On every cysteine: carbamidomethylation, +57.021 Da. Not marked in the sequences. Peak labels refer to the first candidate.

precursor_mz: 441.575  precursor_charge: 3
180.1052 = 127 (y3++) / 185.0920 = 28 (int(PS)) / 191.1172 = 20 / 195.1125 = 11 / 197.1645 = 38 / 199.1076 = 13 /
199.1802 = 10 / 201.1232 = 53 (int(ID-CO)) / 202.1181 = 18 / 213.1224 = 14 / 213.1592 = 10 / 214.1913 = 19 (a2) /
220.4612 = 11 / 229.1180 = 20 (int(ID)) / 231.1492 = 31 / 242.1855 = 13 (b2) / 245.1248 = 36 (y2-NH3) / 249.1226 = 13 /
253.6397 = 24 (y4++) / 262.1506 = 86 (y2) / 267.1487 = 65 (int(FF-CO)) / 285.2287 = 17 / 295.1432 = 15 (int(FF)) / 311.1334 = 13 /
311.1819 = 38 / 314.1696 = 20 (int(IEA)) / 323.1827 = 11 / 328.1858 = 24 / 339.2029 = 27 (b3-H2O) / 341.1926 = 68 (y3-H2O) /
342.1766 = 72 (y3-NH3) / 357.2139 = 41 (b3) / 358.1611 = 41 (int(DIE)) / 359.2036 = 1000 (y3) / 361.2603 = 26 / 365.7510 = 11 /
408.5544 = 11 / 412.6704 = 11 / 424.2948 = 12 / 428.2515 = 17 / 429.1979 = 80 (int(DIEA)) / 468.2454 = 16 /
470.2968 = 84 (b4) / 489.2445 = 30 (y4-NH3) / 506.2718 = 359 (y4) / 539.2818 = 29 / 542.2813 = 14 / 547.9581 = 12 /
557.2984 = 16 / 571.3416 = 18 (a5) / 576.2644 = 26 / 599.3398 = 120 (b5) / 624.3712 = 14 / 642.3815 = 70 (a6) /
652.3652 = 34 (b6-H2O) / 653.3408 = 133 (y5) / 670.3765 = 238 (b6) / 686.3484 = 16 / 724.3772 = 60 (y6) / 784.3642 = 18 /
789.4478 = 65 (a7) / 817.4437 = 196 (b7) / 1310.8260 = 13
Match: KIDIEAFFPSR
Conf.: confident, 99%
Lower-ranked matches: none
Mods: none; Theoretical neutral mass: 1321.7030 Da; Share of listed intensity explained: 85%; Backbone bonds with an ion: 8 of 10; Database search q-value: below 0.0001; Protein: serine--tRNA ligase (CTHT_0007410, G0RYP4); Location: 437-447; Species: Chaetomium thermophilum; Neutral mass: 1321.703 Da

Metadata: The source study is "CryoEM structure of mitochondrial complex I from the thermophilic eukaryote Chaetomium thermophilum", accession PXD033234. The sample under study is from Thermochaetoides thermophila. Conditions of this sample: material: purified mitochondrial complex I. Protein digestion was performed with trypsin. The instrument was Orbitrap Fusion Lumos, and the fragmentation method was HCD.